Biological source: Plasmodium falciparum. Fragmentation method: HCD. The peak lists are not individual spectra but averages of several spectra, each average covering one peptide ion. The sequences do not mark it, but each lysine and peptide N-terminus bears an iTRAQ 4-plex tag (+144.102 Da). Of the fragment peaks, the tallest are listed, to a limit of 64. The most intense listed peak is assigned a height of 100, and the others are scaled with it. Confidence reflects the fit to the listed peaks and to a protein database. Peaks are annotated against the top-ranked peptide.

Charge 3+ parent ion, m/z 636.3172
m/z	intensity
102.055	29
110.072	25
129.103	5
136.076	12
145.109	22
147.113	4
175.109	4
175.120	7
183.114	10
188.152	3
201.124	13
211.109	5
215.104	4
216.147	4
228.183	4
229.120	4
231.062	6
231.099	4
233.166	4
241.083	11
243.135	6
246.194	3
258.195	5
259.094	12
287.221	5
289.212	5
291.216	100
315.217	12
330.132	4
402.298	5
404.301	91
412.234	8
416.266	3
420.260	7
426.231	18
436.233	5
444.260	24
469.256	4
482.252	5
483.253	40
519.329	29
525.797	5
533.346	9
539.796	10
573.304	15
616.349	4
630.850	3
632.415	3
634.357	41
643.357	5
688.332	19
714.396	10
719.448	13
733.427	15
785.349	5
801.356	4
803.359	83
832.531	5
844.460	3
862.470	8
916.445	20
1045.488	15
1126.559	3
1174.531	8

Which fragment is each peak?
291.216: y1 +K
404.301: y2 +L
519.329: y3 +D
634.357: y4 +D
733.427: y5 +V
862.470: y6 +E
315.217: b2 +GL
444.260: b3 +E
573.304: b4 +E
688.332: b5 +D
803.359: b6 +D
916.445: b7 +L
1045.488: b8 +E
1174.531: b9 +E
616.349: y4-H2O
844.460: y6-H2O
785.349: b6-H2O
287.221: a2
416.266: a3
201.124: int(DL-CO)
215.104: int(VD)
229.120: int(DL)
231.062: int(DD)
231.099: int(EE-CO)
241.083: int(EE-H2O)
243.135: int(LE)
259.094: int(EE)
330.132: int(VDD)
102.055: immonium E
145.109: intact tag

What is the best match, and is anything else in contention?
GLEEDDLEEVDDLK
Confidence: 99%

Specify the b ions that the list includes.
b2, b3, b4, b5, b6, b7, b8 and b9.

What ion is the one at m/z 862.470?
mz=862.470; ion=y6; description=the last 6 residues (EVDDLK), charge 1+